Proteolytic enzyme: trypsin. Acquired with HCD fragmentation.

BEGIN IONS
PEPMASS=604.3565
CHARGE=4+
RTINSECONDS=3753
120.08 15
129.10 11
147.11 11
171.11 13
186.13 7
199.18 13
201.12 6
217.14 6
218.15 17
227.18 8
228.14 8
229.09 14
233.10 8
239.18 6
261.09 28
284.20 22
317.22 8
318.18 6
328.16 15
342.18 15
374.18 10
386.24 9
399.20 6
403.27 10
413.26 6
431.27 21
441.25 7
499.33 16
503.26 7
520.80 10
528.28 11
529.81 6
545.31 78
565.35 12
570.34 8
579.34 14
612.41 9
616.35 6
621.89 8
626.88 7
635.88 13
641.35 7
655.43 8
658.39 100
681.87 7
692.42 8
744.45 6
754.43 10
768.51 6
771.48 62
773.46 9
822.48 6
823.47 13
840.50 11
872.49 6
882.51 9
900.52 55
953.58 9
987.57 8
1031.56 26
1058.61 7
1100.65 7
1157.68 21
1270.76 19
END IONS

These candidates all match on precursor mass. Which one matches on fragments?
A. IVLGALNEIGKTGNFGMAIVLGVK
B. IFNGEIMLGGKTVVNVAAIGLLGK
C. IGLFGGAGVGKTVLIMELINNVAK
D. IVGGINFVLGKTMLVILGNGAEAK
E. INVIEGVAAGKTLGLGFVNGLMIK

Answer C: IGLFGGAGVGKTVLIMELINNVAK.

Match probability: 0.99
Assigned peaks: 120.08 [imm(F)] | 129.10 [y1-H2O] | 147.11 [y1] | 171.11 [b2] | 186.13 [GK internal] | 199.18 [LI-CO internal] | 201.12 [y2-NH3] | 218.15 [y2] | 227.18 [LI internal] | 228.14 [IN internal] | 229.09 [NN internal] | 233.10 [ME-CO internal] | 261.09 [ME internal] | 284.20 [b3] | 317.22 [y3] | 318.18 [GLF internal] | 328.16 [NNV internal] | 342.18 [INN internal] | 374.18 [IME internal] | 386.24 [y7^2+] | 399.20 [NNVA internal] | 403.27 [a4] | 413.26 [b4-H2O] | 431.27 [b4] | 441.25 [INNV internal] | 520.80 [b12-H2O^2+] | 528.28 [y5-NH3] | 529.81 [b12^2+] | 545.31 [b6] | 570.34 [b13-H2O^2+] | 579.34 [b13^2+] | 616.35 [b7] | 626.88 [b14-H2O^2+] | 635.88 [b14^2+] | 658.39 [y6] | 692.42 [b15^2+] | 754.43 [b9-H2O] | 771.48 [y7] | 882.51 [y8-H2O] | 900.52 [y8] | 1031.56 [y9] | 1058.61 [b12] | 1157.68 [b13] | 1270.76 [b14]